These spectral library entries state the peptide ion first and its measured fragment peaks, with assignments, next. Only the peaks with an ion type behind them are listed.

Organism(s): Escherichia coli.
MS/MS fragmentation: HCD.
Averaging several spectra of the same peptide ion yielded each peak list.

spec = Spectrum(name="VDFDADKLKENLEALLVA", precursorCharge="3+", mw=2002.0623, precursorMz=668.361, peak_list={189.124: (100, "y2"), 215.103: (89, "b2"), 187.109: (35, "a2"), 904.440: (32, "b8"), 477.199: (32, "b4"), 378.131: (32, "int. DFD"), 794.896: (30, "b14++"), 851.437: (25, "b15++"), 663.264: (23, "b6"), 334.140: (16, "int. FDA"), 548.234: (14, "b5"), 791.359: (13, "b7"), 362.168: (11, "b3"), 171.113: (11, "y2-H2O"), 842.937: (11, "b15-NH3++"), 1388.714: (9, "b12"), 216.104: (8, "b2 M+1"), 459.188: (7, "b4-H2O")})
How sure: 99%

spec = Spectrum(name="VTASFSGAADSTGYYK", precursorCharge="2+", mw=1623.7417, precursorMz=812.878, peak_list={1119.496: (100, "y11"), 183.113: (82, "b2-H2O"), 1032.464: (70, "y10"), 254.150: (54, "b3-H2O"), 201.124: (50, "b2"), 120.081: (45, "imm F"), 904.405: (43, "y8"), 173.129: (42, "a2"), 718.341: (36, "y6"), 1266.565: (35, "y12"), 1353.597: (31, "y13"), 833.368: (27, "y7"), 341.182: (27, "b4-H2O"), 530.261: (26, "y4"), 310.176: (25, "y2"), 1424.634: (22, "y14"), 242.114: (22, "int. TAS-H2O"), 975.442: (22, "y9"), 136.076: (18, "imm Y"), 359.193: (16, "b4"), 129.102: (15, "y1-H2O"), 147.113: (15, "y1"), 173.092: (15, "int. TA"), 631.309: (14, "y5"), 260.124: (13, "int. TAS"), 473.240: (10, "y3"), 145.097: (9, "int. TA-CO"), 488.251: (7, "b5-H2O"), 1101.487: (7, "y11-H2O"), 130.087: (7, "y1-NH3"), 272.161: (7, "b3"), 216.098: (5, "int. SGA"), 331.198: (5, "a4")})
How sure: 99%